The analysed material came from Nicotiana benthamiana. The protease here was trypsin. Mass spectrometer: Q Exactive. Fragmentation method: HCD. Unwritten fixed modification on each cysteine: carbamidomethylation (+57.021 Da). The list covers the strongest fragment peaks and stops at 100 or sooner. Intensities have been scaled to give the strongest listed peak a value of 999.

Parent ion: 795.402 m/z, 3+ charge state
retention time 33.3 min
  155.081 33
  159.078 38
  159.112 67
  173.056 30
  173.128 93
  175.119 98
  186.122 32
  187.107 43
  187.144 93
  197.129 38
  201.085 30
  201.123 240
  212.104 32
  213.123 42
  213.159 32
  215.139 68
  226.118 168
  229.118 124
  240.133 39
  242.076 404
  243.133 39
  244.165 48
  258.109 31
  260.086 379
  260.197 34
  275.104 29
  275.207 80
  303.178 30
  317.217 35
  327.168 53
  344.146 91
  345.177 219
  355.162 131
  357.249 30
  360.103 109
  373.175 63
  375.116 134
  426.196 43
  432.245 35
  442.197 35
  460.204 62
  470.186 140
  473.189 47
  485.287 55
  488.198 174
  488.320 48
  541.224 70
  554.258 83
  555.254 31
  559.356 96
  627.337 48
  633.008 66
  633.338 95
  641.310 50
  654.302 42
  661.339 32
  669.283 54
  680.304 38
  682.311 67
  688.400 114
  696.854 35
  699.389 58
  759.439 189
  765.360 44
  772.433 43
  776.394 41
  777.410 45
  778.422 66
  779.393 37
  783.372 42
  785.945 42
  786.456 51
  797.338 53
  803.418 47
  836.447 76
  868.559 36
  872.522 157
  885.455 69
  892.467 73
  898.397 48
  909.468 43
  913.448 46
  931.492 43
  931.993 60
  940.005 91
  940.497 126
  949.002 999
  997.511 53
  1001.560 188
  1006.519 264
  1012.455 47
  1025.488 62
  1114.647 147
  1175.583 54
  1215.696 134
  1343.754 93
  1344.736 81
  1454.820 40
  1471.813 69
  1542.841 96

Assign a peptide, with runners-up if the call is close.
GSDIDPQEAQQTLELAEANVKK [0.99]

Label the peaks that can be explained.
y2 (275.207) | y4 (488.320) | y5 (559.356) | y6 (688.400) | y7 (759.439) | y8 (872.522) | y9 (1001.560) | y10 (1114.647) | y11 (1215.696) | y12 (1343.754) | y13 (1471.813) | y14 (1542.841) | y15^2 (836.447) | y17^2 (949.002) | y18^2 (1006.519) | y21^3 (776.394) | b3 (260.086) | b4 (373.175) | b5 (488.198) | y3-NH3 (357.249) | y17-H2O^2 (940.005) | y17-NH3^2 (940.497) | y18-H2O^2 (997.511) | b3-H2O (242.076) | b4-H2O (355.162) | b5-H2O (470.186) | a4 (345.177) | a5 (460.204) | int. TL-CO (187.144) | int. TL-H2O (197.129) | int. EA (201.085) | int. DI-CO (201.123) | int. TL (215.139) | int. PQ (226.118) | int. DI (229.118) | int. LE (243.133) | int. QE (258.109) | int. DID (344.146) | int. PQEA (426.196) | int. PQEAQ (554.258) | int. PQEAQQ (682.311)